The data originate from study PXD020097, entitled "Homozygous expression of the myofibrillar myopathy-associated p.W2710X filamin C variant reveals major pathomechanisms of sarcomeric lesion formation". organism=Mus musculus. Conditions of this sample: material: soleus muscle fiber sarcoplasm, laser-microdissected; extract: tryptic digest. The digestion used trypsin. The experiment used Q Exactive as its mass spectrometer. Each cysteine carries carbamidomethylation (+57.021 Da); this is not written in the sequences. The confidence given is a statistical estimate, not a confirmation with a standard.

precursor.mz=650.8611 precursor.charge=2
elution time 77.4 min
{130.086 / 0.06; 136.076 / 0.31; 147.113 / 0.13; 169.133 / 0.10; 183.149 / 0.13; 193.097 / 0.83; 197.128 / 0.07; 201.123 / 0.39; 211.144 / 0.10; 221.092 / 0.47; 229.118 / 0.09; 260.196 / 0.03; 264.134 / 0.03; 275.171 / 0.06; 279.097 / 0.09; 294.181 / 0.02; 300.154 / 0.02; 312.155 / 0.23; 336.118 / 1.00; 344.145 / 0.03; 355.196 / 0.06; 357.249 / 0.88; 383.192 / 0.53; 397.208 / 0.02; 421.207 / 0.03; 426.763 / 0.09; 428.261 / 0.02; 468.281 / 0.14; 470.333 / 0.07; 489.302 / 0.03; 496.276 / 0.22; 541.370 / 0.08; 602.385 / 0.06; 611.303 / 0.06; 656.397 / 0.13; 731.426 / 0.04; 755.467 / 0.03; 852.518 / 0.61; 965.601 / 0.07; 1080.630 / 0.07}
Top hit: GYDLPVDAIPIK
Certainty: near certain, 99%
Modified residues: none; Precursor error: +0.1 ppm; Matched intensity: 92%; Backbone bonds with an ion: 10 of 11; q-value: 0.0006; Source protein: Nebulin (Neb, A0A571BF58); Protein's organism: Mus musculus; Precursor neutral mass: 1299.708 Da
Fragment matches:
* 130.086 = y1-NH3
* 136.076 = imm. Y
* 147.113 = y1
* 169.133 = internal PV-CO
* 183.149 = internal LP-CO
* 193.097 = a2
* 197.128 = internal PV
* 201.123 = internal DL-CO
* 211.144 = internal LP
* 221.092 = b2
* 229.118 = internal DL
* 260.196 = y2
* 279.097 = internal YD
* 300.154 = internal DAI
* 312.155 = internal PVD
* 336.118 = b3
* 357.249 = y3
* 383.192 = internal PVDA
* 397.208 = internal DAIP
* 426.763 = y8++
* 470.333 = y4
* 496.276 = internal PVDAI
* 541.370 = y5
* 656.397 = y6
* 755.467 = y7
* 852.518 = y8
* 965.601 = y9
* 1080.630 = y10